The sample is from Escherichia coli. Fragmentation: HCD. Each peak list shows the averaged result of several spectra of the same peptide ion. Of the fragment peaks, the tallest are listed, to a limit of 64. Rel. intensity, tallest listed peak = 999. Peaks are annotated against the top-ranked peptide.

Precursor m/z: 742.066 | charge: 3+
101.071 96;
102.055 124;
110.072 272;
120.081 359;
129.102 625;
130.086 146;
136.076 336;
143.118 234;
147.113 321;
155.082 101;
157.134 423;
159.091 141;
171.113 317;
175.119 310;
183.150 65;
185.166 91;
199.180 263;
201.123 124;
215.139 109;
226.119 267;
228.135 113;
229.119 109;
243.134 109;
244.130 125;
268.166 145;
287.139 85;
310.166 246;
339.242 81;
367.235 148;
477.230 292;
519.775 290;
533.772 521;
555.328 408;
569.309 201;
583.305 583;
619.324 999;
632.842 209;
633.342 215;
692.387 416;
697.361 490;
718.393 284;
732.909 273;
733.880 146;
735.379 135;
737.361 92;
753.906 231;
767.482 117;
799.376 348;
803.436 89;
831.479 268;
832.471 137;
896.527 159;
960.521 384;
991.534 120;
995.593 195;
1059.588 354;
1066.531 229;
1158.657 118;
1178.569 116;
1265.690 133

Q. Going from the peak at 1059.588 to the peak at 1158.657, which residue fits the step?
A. The difference is 99.069, which corresponds to valine (V), residue mass 99.068.

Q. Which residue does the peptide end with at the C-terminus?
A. R, that is, arginine.

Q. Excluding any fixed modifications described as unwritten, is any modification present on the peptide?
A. Yes. Mods: oxidation on M4 and oxidation on M17.

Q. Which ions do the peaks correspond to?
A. {"y1+": 175.119, "y5+": 619.324, "y5++": 310.166, "y6+": 718.393, "y7+": 831.479, "y8+": 960.521, "y9+": 1059.588, "y10+": 1158.657, "b2+": 244.130, "b7+": 799.376, "b9++": 477.230, "b10+": 1066.531, "b10++": 533.772, "b11++": 583.305, "b12++": 632.842, "b13++": 697.361, "b14++": 753.906, "b15++": 803.436, "y5-CH4SO+": 555.328, "y7-CH4SO+": 767.482, "y8-CH4SO+": 896.527, "y9-CH4SO+": 995.593, "b2-H2O+": 226.119, "b7-CH4SO+": 735.379, "int. GL-CO": 143.118, "int. PG": 155.082, "int. GL": 171.113, "int. VT": 201.123, "int. EL-CO": 215.139, "int. VE": 229.119, "int. EL": 243.134, "int. PGL": 268.166, "int. PGLV": 367.235, "immonium E": 102.055, "immonium H": 110.072, "b12++ M+1": 633.342, "y7+ M+1": 832.471}

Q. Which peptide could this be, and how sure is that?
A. DKLM(+15.99)ASHPGLVVELVPM(+15.99)VTR
Posterior probability: 99%
Other candidates: none in contention

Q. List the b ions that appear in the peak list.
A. b2, b7, b9, b10, b11, b12, b13, b14 and b15.